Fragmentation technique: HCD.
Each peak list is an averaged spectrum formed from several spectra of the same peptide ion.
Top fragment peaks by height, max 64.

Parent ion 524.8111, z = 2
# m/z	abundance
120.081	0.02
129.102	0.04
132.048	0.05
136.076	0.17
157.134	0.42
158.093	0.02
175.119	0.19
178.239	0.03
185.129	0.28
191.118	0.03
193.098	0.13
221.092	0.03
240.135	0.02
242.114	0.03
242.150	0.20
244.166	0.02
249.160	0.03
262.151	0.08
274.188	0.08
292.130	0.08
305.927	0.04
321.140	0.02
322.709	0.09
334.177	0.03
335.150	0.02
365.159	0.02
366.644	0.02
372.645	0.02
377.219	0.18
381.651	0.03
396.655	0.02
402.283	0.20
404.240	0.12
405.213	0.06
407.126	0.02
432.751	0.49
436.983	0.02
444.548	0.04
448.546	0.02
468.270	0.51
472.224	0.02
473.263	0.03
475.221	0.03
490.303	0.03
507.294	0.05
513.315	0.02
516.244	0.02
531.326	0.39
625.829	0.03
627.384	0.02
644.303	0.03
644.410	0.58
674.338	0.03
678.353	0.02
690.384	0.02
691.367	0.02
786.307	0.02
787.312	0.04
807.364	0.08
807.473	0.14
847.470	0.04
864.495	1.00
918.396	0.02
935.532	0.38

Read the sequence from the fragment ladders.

Precursor m/z 524.8111, charge 2+, neutral mass 1047.608 Da.

The y series is read from the C-terminus and starts from water plus a proton (19.018):
y1 175.119: +156.101 = R
y2 274.188: +99.069 = V
y3 402.283: +128.095 = K
y4 531.326: +129.043 = E
y5 644.410: +113.084 = L/I
y6 807.473: +163.063 = Y
y7 864.495: +57.022 = G
y8 935.532: +71.037 = A
From the last y ion to the intact peptide (MH+): 113.08 = L/I

b-ion series, N-terminus onward, starting at 1.007 (a proton):
b2 185.129: +184.122 = a gap that may be A + L/I (this step gives no order)
b3 242.150: +57.021 = G
b4 405.213: +163.063 = Y

The matched peptide is LAGYLEKVR, calculated mass 1047.608 Da. The ladders do not distinguish L from I.

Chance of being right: 0.99
Fragment ions: 136.076: immonium Y, 157.134: a2, 158.093: y1-17, 175.119: y1, 185.129: b2, 193.098: int GY-28, 221.092: int GY, 242.150: b3, 274.188: y2, 292.130: int AGY, 322.709: y5(2+), 334.177: int GYL, 377.219: a4, 402.283: y3, 404.240: y6(2+), 405.213: b4, 432.751: y7(2+), 468.270: y8(2+), 513.315: y4-18, 531.326: y4, 627.384: y5-17, 644.410: y5, 807.473: y6, 847.470: y7-17, 864.495: y7, 935.532: y8